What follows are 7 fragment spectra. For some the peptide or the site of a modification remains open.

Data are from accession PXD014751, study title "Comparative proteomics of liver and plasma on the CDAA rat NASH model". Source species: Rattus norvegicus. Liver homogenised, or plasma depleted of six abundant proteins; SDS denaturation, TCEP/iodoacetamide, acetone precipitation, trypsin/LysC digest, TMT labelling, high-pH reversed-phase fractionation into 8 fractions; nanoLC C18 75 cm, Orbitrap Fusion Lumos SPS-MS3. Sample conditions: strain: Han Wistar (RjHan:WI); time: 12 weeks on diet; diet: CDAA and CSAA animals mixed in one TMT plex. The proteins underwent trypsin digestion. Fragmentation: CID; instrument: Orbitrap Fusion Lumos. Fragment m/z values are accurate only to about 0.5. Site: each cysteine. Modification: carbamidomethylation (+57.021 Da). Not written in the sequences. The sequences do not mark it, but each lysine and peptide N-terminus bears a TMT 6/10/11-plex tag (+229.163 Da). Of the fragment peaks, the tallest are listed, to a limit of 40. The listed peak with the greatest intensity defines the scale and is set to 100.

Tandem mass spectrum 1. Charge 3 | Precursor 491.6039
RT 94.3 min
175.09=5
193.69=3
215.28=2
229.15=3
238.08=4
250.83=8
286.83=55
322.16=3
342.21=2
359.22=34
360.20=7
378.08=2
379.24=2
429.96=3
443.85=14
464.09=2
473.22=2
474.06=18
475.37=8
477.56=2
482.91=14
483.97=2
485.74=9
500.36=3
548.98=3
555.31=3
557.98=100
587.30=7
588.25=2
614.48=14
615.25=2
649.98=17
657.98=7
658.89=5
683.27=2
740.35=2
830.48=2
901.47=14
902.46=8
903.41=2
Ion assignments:
175.09  y1
193.69  b1++
286.83  b3++
322.16  b4++
359.22  y3
360.20  y3 13C
443.85  b7++
474.06  y4
485.74  precursor-H2O+++
555.31  b3-NH3
557.98  b9++
587.30  y5
588.25  y5 13C
614.48  b10++
649.98  b11++
830.48  y8
901.47  y9
902.46  y9 13C
Best match: RADAGGELDLAR [very high, 99%]

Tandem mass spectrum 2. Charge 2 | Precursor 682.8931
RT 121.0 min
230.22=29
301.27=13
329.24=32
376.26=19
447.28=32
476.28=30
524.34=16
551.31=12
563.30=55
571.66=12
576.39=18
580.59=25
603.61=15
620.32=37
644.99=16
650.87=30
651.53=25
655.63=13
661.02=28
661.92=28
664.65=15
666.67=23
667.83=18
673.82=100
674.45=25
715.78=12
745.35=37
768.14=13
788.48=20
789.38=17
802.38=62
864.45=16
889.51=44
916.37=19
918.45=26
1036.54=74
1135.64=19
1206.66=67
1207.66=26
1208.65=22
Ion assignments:
301.27  a1
329.24  b1
376.26  y1
447.28  y2
476.28  b2
563.30  b3
576.39  y3
673.82  precursor-H2O++
802.38  y5
889.51  y6
918.45  b6
1036.54  y7
Best match: VFSPEEAK [very high, 99%]

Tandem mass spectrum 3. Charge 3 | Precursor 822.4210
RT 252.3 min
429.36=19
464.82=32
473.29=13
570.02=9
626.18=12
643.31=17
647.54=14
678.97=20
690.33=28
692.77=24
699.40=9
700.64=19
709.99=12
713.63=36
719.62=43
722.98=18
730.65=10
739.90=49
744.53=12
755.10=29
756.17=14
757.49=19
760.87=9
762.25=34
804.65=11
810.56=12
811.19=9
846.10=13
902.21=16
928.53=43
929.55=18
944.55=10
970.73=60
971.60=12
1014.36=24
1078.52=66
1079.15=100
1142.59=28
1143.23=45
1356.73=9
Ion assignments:
429.36  b6++
464.82  b7++
570.02  b9++
690.33  b11++
744.53  b5
755.10  b12++
810.56  y6
902.21  b14++
928.53  b7
929.55  b7 13C
970.73  b15++
1014.36  b16++
1078.52  b17++
1142.59  b18++
Best match: DLGTQLAPIIQEFFHSEQY [high, 90%]

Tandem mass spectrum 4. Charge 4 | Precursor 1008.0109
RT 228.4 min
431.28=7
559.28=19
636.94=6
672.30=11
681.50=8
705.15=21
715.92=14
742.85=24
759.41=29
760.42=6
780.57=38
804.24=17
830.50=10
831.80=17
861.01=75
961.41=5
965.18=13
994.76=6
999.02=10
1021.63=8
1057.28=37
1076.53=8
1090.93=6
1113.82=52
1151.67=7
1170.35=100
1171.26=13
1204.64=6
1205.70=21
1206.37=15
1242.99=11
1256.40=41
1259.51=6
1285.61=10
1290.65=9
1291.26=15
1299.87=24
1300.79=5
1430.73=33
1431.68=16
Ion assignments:
431.28  y3
559.28  y4
636.94  b9++
672.30  y5
715.92  y13++
759.41  y6
760.42  y6 13C
830.50  y7
961.41  y8
965.18  b15++
1021.63  b16++
1057.28  b17++
1076.53  y9
1113.82  b18++
1170.35  b19++
1204.64  y11
1205.70  b20++
1256.40  b21++
1290.65  b22-H2O++
1299.87  b22++
1430.73  y13
1431.68  y13 13C
Best match: SEAWADNRLPLTDTELALIATSPEGADMASLQQQR isolated at M+1 [very high, 99%]

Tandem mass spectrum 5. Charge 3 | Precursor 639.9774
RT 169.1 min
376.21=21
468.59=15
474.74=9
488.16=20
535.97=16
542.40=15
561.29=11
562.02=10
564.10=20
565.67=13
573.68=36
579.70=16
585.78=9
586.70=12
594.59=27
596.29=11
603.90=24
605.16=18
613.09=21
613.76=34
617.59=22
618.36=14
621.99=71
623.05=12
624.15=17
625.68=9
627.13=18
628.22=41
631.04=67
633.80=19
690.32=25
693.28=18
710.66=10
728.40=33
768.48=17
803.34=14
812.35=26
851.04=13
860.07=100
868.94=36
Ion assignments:
562.02  b9++
605.16  b4 or b10++
812.35  b14++
860.07  b15-H2O++
868.94  b15++
Best match: GCASTGVIM(+15.99)SVNNSLY [low, 60%]

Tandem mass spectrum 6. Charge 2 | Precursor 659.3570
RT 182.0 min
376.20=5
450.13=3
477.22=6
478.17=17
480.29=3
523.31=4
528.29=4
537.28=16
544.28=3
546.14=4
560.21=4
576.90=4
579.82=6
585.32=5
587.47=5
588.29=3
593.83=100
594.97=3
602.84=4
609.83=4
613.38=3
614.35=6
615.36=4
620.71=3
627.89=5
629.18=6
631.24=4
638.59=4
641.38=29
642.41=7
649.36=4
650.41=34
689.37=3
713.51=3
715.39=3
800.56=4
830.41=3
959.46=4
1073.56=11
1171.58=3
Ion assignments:
585.32  y5-H2O
614.35  b4
650.41  precursor-H2O++
715.39  b5
830.41  b6
959.46  b7
1073.56  b8
Best match: AALETDENLL [high, 90%]

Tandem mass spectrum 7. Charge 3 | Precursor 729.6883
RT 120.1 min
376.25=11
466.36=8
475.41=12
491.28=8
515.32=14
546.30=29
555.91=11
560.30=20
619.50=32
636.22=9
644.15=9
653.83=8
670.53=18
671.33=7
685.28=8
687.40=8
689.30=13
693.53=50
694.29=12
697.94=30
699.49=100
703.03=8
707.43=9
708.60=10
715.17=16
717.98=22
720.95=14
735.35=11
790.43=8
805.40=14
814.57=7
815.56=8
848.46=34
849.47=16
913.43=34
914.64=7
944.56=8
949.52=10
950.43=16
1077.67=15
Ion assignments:
376.25  y1
491.28  y2
555.91  y7++
560.30  y3
619.50  b8++
636.22  b3
670.53  y9++
689.30  y4
699.49  b9++
717.98  y10-H2O++
735.35  b4
790.43  y5
805.40  b11-H2O++
814.57  b11++
848.46  b5
849.47  b5 13C
949.52  b6
950.43  y6
1077.67  b7
Best match: YNEVLTQCCTES(-18.01)DK [moderate, 70%] or YNEVLTQCCTESD(-18.01)K [very low, 5%] or YNEVLTQCCT(-18.01)ESDK [very low, 5%] or YNEVLTQCCTE(-18.01)SDK [very low, 5%]
The fragments leave the site open.